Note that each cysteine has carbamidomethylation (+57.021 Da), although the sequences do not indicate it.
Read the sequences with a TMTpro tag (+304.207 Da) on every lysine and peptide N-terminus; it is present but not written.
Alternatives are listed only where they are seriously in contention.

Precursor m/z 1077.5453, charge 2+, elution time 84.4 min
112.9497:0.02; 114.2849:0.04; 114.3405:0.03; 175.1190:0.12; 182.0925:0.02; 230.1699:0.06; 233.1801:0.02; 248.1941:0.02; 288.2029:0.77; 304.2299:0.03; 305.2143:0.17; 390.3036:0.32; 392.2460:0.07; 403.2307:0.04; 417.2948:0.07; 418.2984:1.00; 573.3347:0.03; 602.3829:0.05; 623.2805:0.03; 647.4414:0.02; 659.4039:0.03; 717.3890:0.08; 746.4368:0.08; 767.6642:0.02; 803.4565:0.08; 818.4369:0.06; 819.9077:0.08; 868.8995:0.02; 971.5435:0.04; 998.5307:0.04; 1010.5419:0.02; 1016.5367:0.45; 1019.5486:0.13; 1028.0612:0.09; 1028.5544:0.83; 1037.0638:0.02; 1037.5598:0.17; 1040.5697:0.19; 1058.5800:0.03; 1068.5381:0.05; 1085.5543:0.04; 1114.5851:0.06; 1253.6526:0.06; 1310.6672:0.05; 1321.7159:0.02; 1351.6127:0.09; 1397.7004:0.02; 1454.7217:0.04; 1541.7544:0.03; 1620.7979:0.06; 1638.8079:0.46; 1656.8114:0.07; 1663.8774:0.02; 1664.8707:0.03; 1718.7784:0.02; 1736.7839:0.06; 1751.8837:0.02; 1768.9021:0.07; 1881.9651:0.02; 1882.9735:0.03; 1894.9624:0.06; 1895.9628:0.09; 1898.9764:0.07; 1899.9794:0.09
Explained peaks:
- 175.1190: y(1)
- 288.2029: y(2)
- 305.2143: cleaved tag
- 390.3036: a(1)
- 403.2307: y(3)
- 418.2984: b(1)
- 573.3347: y(5)
- 602.3829: b(3)
- 659.4039: b(4)
- 717.3890: y(7)
- 746.4368: b(5)
- 803.4565: b(6)
- 818.4369: y(8)
- 819.9077: y(18)-H3PO4^2
- 868.8995: y(18)^2
- 971.5435: b(8)
- 998.5307: y(10)-H2O
- 1016.5367: y(10)
- 1028.5544: precursor-H3PO4^2
- 1040.5697: b(9)-H3PO4
- 1068.5381: precursor-H2O^2
- 1085.5543: y(11)-H3PO4
- 1253.6526: y(13)-H3PO4
- 1310.6672: y(14)-H3PO4
- 1351.6127: y(13)
- 1397.7004: y(15)-H3PO4
- 1454.7217: y(16)-H3PO4
- 1541.7544: y(17)-H3PO4
- 1638.8079: y(18)-H3PO4
- 1718.7784: y(18)-H2O
- 1736.7839: y(18)
- 1768.9021: b(17)-H3PO4
Candidates, best first: {"LPSGSGPAS(ph)PTTGSAVDIR": "98%"}
Elemental formula: C82[13C]7H150N23[15N]2O34P; Calculated monoisotopic mass: 2153.0690 Da; Bonds covered: 13 of 18; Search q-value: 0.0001; Source protein: AHNAK nucleoprotein (Ahnak, E9Q616); Species: Mus musculus; Observed mass: 2153.076 Da; Order not fixed by the main ion series: P2-S3, P7-A8, P10-T11, G13-S14, A15-V16

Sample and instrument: Derived from Mus musculus. The sample: material: whole brain; time: postnatal day 21; extract: phosphopeptide immunoaffinity enrichment. For digestion, trypsin was used. The instrument was Orbitrap Fusion, and the fragmentation method was HCD.